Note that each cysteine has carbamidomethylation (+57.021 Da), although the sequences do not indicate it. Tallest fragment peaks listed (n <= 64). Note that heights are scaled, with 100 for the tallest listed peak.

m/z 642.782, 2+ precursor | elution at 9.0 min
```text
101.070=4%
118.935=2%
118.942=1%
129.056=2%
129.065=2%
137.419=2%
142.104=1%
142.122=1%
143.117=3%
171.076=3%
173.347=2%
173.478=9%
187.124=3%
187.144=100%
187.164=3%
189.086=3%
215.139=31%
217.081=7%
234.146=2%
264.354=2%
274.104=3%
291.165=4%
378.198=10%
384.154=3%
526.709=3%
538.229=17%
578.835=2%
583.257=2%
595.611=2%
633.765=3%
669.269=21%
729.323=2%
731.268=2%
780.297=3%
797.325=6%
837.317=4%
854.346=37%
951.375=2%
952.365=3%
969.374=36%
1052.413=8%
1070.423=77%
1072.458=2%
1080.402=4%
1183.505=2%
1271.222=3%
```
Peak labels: {"101.070": "Imm-Q", "187.144": "a2", "189.086": "internal TD-CO", "215.139": "b2", "217.081": "internal TD", "234.146": "y2", "274.104": "internal TDG", "291.165": "y3", "378.198": "y4", "526.709": "y10-H2O++", "538.229": "y5", "583.257": "y11-H2O++", "669.269": "y6", "729.323": "b7-H2O", "780.297": "y7-NH3", "797.325": "y7", "837.317": "y8-NH3", "854.346": "y8", "969.374": "y9", "1052.413": "y10-H2O", "1070.423": "y10", "1183.505": "y11"}
Ranking:
- TLTDGQMCSGSK, 0.99
Matched intensity: 86%; Bonds covered: 10 of 11; Residues whose order the peaks leave open: S11-K12

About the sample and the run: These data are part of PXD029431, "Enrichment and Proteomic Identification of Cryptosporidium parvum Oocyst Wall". The material is from Cryptosporidium parvum. Experimental condition: strain: IId (subtype A19G1); material: oocyst wall (after excystation); extract: SDS/urea lysate, tryptic peptides. Cleaved with trypsin. The instrument was Orbitrap Fusion, and the fragmentation method was HCD.